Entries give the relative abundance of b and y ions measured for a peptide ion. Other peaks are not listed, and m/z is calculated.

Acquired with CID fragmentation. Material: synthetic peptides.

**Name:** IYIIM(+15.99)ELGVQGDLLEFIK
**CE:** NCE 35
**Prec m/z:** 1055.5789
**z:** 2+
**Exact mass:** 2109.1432
390.24 / 82 [b(3)]
407.27 / 161 [y(3)]
503.32 / 81 [b(4)]
536.31 / 167 [y(4)]
581.33 / 7 [y(10)(2+)]
649.39 / 110 [y(5)]
650.36 / 42 [b(5)]
666.38 / 59 [y(12)(2+)]
762.48 / 124 [y(6)]
779.40 / 267 [b(6)]
860.96 / 242 [y(15)(2+)]
877.50 / 130 [y(7)]
892.48 / 407 [b(7)]
917.51 / 90 [y(16)(2+)]
934.52 / 722 [y(8)]
949.51 / 186 [b(8)]
1048.57 / 4 [b(9)]
1062.58 / 126 [y(9)]
1161.65 / 250 [y(10)]
1176.63 / 230 [b(10)]
1218.67 / 1000 [y(11)]
1233.65 / 60 [b(11)]
1331.76 / 298 [y(12)]
1348.68 / 96 [b(12)]
1460.80 / 173 [y(13)]
1461.77 / 127 [b(13)]
1574.85 / 167 [b(14)]
1607.83 / 178 [y(14)]
1703.89 / 133 [b(15)]
1720.92 / 77 [y(15)]
1834.00 / 20 [y(16)]
1850.96 / 79 [b(16)]
1964.04 / 114 [b(17)]

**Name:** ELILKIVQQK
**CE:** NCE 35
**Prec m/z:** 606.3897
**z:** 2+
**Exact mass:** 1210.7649
243.13 / 357 [b(2)]
275.17 / 92 [y(2)]
299.20 / 1 [b(5)(2+)]
308.19 / 1 [y(5)(2+)]
355.74 / 29 [b(6)(2+)]
356.22 / 346 [b(3)]
403.23 / 132 [y(3)]
405.28 / 1 [b(7)(2+)]
428.78 / 5 [y(7)(2+)]
469.30 / 168 [b(4)]
469.31 / 168 [b(8)(2+)]
502.30 / 583 [y(4)]
615.38 / 909 [y(5)]
710.48 / 280 [b(6)]
743.48 / 1000 [y(6)]
809.55 / 229 [b(7)]
856.56 / 909 [y(7)]
937.61 / 145 [b(8)]
969.65 / 262 [y(8)]
1065.67 / 142 [b(9)]
1082.73 / 7 [y(9)]

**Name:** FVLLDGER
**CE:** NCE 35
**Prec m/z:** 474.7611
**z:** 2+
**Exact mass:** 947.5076
175.12 / 18 [y(1)]
238.61 / 1 [y(4)(2+)]
247.14 / 352 [b(2)]
295.15 / 1 [y(5)(2+)]
304.16 / 5 [y(2)]
351.69 / 51 [y(6)(2+)]
360.23 / 169 [b(3)]
361.18 / 192 [y(3)]
401.23 / 6 [y(7)(2+)]
588.34 / 50 [b(5)]
589.29 / 289 [y(5)]
645.36 / 3 [b(6)]
702.38 / 1000 [y(6)]
774.40 / 6 [b(7)]
801.45 / 16 [y(7)]

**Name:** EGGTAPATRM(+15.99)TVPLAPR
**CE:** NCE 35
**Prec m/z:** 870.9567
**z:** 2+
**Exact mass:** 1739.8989
272.17 / 92 [y(2)]
343.21 / 50 [y(3)]
345.14 / 11 [b(4)]
416.18 / 14 [b(5)]
421.21 / 2 [b(9)(2+)]
456.29 / 17 [y(4)]
513.23 / 18 [b(6)]
545.25 / 32 [b(11)(2+)]
553.35 / 433 [y(5)]
579.33 / 27 [y(10)(2+)]
584.27 / 11 [b(7)]
643.31 / 48 [b(13)(2+)]
652.41 / 194 [y(6)]
663.37 / 59 [y(12)(2+)]
685.32 / 27 [b(8)]
698.89 / 32 [y(13)(2+)]
699.86 / 13 [b(14)(2+)]
735.37 / 67 [b(15)(2+)]
749.41 / 24 [y(14)(2+)]
753.46 / 122 [y(7)]
777.92 / 41 [y(15)(2+)]
806.44 / 1000 [y(16)(2+)]
900.50 / 74 [y(8)]
988.45 / 24 [b(10)]
1056.60 / 19 [y(9)]
1089.50 / 83 [b(11)]
1157.65 / 2 [y(10)]
1188.57 / 262 [b(12)]
1228.68 / 7 [y(11)]
1285.62 / 4 [b(13)]
1325.74 / 7 [y(12)]
1398.70 / 62 [b(14)]
1469.74 / 120 [b(15)]
1497.82 / 4 [y(14)]
1566.79 / 41 [b(16)]
1611.86 / 4 [y(16)]